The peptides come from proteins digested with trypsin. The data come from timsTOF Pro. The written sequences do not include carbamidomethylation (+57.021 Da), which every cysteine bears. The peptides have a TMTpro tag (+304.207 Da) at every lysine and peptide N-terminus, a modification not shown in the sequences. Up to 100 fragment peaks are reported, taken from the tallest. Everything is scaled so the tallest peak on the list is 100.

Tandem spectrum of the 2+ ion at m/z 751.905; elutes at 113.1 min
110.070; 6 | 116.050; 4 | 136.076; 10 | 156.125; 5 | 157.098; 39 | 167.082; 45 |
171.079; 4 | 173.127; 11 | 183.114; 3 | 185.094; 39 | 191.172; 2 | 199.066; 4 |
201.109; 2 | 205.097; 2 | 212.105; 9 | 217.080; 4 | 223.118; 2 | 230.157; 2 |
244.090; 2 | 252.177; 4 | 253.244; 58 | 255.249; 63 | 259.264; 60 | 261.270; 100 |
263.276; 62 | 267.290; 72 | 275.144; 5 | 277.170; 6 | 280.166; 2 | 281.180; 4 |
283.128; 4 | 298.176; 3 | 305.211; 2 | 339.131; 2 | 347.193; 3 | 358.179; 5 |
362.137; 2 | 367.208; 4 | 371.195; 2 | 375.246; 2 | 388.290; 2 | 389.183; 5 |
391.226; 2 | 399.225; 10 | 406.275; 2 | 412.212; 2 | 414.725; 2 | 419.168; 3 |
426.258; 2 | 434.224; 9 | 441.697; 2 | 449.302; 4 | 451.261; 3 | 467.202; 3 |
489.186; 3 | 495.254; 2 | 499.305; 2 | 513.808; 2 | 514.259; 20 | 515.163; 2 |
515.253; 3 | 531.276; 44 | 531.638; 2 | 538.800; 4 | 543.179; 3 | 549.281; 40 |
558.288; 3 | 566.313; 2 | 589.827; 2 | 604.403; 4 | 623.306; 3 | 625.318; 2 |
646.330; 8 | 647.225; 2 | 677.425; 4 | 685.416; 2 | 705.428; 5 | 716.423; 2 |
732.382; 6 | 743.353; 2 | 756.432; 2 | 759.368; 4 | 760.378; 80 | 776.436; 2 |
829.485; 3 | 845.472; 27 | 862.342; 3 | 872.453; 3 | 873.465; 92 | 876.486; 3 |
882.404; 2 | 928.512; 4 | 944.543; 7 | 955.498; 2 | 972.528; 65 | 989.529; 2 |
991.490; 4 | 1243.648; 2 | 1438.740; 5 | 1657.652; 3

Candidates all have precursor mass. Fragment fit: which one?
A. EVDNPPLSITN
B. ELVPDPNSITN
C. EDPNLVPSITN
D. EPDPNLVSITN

C, which is EDPNLVPSITN.

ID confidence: confident, 99%
Matched peaks:
347.19: y_3 +ITN
434.22: y_4 +S
531.28: y_5 +P
549.28: b_2 +ED
646.33: b_3 +P
760.38: b_4 +N
873.47: b_5 +L
972.53: b_6 +V
217.08: y_2-NH3
743.35: b_4-NH3
955.50: b_6-NH3
732.38: a_4
845.47: a_5
280.17: internal PSI-H2O
298.18: internal PSI
399.23: internal PSIT
305.21: intact tag